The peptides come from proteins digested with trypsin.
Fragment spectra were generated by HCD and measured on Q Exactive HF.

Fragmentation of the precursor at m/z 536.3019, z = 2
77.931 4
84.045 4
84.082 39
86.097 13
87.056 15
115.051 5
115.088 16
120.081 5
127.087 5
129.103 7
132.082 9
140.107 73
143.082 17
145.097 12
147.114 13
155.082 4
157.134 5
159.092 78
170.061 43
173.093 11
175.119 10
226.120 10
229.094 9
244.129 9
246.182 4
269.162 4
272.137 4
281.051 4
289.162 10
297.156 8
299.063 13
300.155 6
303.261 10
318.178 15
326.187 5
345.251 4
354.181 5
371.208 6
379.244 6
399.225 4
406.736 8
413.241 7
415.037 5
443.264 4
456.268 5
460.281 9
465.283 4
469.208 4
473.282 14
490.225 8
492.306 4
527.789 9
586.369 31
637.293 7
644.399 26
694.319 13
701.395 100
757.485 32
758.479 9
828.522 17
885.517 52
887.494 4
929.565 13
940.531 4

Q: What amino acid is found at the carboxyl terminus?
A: That is arginine (R).

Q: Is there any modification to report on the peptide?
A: Yes, report propionylation on K2 and propionylation on K5.

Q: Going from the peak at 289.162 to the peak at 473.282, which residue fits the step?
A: Gap of 184.120 observed, consistent with residue mass 184.121 for lysine (K) with propionylation.

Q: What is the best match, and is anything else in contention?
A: WK(prop)DLK(prop)NR [highly likely]

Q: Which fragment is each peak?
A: 86.097 imm(L/I); 87.056 imm(N); 159.092 imm(W); 175.119 y1; 272.137 y2-NH3; 289.162 y2; 354.181 b2-NH3; 371.208 b2; 413.241 K(prop)DL internal; 443.264 y6++; 469.208 b3-NH3; 473.282 y3; 527.789 parent-NH3++; 586.369 y4; 701.395 y5; 885.517 y6

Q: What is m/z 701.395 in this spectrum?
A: The peak at m/z 701.395 is assigned to y5, which represents the last 5 residues (DLKNR), charge 1+.

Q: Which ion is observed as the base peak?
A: m/z 701.395: y5, the last 5 residues (DLKNR), charge 1+.

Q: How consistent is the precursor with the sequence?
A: From the calculated m/z, 536.3009, an error of +1.8 ppm follows.